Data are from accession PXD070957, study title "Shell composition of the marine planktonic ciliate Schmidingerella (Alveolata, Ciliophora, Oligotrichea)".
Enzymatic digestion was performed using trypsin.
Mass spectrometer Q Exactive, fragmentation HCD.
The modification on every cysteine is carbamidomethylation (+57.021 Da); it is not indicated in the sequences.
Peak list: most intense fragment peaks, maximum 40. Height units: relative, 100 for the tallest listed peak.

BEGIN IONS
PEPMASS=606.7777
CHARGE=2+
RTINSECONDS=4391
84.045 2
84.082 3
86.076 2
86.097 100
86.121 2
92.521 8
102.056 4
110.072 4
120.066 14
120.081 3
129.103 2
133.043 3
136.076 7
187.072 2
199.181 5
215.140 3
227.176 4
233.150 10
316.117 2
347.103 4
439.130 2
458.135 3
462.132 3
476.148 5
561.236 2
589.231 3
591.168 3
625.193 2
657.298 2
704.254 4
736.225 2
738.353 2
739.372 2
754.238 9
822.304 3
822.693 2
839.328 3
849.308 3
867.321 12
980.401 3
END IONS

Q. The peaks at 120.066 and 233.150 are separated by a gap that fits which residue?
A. Delta = 113.084; match: leucine or isoleucine (L/I) (residue mass 113.084).

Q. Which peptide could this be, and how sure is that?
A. YDCGEEILIT (99%)

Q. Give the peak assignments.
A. 120.066 [y1] | 233.150 [y2] | 439.130 [b3] | 625.193 [b5] | 754.238 [b6] | 867.321 [b7] | 980.401 [b8] | 102.056 [y1-H2O] | 215.140 [y2-H2O] | 736.225 [b6-H2O] | 849.308 [b7-H2O] | 839.328 [a7] | 187.072 [int GE] | 199.181 [int IL-CO] | 227.176 [int IL] | 316.117 [int GEE] | 347.103 [int CGE] | 462.132 [int DCGE] | 476.148 [int CGEE] | 84.045 [imm(E-H2O)] | 86.097 [imm(L/I)] | 133.043 [imm(C(cam))] | 136.076 [imm(Y)]

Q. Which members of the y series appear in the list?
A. y1 and y2.

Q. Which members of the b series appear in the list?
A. b3, b5, b6, b7 and b8.

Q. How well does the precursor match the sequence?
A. The expected m/z is 606.7763, making the error +2.3 ppm.